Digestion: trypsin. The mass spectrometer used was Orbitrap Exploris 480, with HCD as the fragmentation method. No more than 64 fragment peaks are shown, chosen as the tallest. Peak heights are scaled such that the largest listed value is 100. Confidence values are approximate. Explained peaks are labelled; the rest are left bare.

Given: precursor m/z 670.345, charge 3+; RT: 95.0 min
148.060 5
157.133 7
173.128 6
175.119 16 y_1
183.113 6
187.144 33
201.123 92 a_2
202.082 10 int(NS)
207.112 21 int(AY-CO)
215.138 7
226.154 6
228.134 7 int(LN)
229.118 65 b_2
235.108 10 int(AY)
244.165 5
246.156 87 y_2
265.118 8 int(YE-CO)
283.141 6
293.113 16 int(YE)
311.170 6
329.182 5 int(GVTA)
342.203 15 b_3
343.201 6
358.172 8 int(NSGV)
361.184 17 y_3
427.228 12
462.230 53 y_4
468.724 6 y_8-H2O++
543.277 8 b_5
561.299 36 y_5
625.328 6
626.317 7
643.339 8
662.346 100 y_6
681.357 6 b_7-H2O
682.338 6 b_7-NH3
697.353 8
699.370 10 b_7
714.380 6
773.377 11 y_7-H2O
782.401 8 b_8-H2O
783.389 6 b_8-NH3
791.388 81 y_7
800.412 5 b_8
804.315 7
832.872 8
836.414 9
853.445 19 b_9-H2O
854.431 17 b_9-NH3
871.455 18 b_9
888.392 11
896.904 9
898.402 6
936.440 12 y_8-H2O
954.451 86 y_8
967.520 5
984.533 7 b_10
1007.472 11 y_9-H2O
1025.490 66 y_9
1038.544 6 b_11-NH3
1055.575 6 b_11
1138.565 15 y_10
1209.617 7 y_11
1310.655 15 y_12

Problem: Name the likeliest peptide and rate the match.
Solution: DLLNSGVTAIAYETVTDAR
Posterior probability: 0.99
Other contenders: none found

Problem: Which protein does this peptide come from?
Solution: Alanine dehydrogenase (Pden_1729, A1B2T2), residues 106 to 124.

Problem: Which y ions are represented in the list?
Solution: y1, y2, y3, y4, y5, y6, y7, y8, y9, y10, y11 and y12.

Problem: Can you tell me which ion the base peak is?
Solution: At m/z 662.346: y_6, corresponding to the last 6 residues (TVTDAR), charge 1+.